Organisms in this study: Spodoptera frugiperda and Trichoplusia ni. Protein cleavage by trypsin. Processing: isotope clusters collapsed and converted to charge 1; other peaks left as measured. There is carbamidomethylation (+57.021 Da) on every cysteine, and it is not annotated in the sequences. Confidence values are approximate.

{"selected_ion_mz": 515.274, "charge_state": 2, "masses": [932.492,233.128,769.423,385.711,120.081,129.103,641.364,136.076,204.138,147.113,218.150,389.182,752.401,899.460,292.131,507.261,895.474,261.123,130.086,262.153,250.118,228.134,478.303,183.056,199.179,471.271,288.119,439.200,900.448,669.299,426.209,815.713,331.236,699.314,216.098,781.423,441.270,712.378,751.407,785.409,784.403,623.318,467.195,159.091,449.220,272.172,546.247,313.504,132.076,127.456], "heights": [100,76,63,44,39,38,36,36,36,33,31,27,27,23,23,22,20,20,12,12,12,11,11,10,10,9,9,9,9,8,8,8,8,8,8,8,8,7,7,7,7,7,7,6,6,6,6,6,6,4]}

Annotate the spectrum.
147.113: y1 +K
218.150: y2 +A
331.236: y3 +L
478.303: y4 +F
641.364: y5 +Y
769.423: y6 +Q
932.492: y7 +Y
261.123: b2 +PY
389.182: b3 +Q
699.314: b5 +YF
129.103: y1-H2O
130.086: y1-NH3
752.401: y6-NH3
233.128: a2
292.131: int(YQ)
439.200: int(QYF)
120.081: imm. F
136.076: imm. Y

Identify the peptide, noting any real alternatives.
PYQYFLAK - 0.99

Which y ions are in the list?
y1, y2, y3, y4, y5, y6 and y7.

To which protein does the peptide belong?
Sentrin-specific protease 1-like (LOC113493062, A0A7E5VED1, Trichoplusia ni), residues 197 to 204.

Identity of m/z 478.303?
That's y4 at m/z 478.303, in other words the last 4 residues (FLAK), charge 1+.

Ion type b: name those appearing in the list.
b2, b3 and b5.